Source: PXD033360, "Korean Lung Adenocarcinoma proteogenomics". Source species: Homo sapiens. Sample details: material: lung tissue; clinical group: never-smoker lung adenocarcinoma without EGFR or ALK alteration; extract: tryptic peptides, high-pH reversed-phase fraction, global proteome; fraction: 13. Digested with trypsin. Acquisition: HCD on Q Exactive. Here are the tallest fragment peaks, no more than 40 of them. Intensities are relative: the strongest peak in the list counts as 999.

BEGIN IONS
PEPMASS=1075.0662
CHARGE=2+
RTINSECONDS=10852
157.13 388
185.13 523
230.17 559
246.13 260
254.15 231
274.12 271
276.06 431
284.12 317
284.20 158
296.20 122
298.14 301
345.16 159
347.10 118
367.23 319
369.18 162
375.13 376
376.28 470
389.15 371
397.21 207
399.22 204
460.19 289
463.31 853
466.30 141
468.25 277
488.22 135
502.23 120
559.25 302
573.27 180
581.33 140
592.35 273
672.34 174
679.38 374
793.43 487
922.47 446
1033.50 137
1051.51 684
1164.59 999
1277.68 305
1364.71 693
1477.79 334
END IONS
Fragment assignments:
y1 376.28
y2 463.31
y3 592.35
y4 679.38
y5 793.43
y6 922.47
y7 1051.51
y8 1164.59
y9 1277.68
y10 1364.71
y11 1477.79
b2 185.13
b3 284.20
b4 399.22
b5 559.25
b6 672.34
y7-H2O 1033.50
a2 157.13
C[+57.0215]I-CO internal 246.13
C[+57.0215]I internal 274.12
DC[+57.0215] internal 276.06
VDC[+57.0215] internal 375.13
DC[+57.0215]I internal 389.15
IVDC[+57.0215] internal 488.22
DC[+57.0215]II internal 502.23
cleaved tag 230.17
Candidates, best first:
#1 AIVDC[+57.0215]IISIIEENSESK[+229.1629] - almost certain
PTMs: carbamidomethylation on C5 and a TMT 6/10/11-plex tag on K17
Calculated monoisotopic mass: 2148.1187 Da
Error: -0.4 ppm
Order taken from the database: A1-I2